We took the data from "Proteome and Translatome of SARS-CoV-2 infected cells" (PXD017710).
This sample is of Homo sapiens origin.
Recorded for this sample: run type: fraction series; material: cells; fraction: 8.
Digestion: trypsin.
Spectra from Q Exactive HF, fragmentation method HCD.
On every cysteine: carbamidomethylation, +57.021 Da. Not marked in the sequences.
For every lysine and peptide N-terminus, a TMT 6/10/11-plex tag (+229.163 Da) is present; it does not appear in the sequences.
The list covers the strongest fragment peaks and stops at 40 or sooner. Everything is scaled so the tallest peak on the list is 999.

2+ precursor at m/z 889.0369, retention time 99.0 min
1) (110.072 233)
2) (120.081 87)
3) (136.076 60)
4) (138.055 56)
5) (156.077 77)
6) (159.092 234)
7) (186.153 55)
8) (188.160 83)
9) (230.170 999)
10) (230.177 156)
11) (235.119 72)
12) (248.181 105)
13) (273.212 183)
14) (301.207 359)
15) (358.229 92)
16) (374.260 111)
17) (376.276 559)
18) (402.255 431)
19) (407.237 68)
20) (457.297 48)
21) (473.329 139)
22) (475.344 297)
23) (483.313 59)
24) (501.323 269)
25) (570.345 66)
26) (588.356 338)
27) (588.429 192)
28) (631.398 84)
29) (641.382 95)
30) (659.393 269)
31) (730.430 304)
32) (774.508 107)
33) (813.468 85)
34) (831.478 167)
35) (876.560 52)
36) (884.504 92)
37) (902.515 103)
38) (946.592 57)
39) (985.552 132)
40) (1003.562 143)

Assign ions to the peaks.
159.092 is immonium W, 230.170 is cleaved tag, 273.212 is a1, 301.207 is b1, 374.260 is a2, 376.276 is y1, 402.255 is b2, 473.329 is a3, 475.344 is y2, 483.313 is b3-H2O, 501.323 is b3, 570.345 is b4-H2O, 588.356 is b4, 588.429 is y3, 631.398 is a5, 641.382 is b5-H2O, 659.393 is b5, 730.430 is b6, 774.508 is y4, 813.468 is b7-H2O, 831.478 is b7, 884.504 is b8-H2O, 902.515 is b8, 946.592 is y6, 985.552 is b9-H2O, 1003.562 is b9

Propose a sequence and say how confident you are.
ATVSAATATWLVK
Certainty: 0.99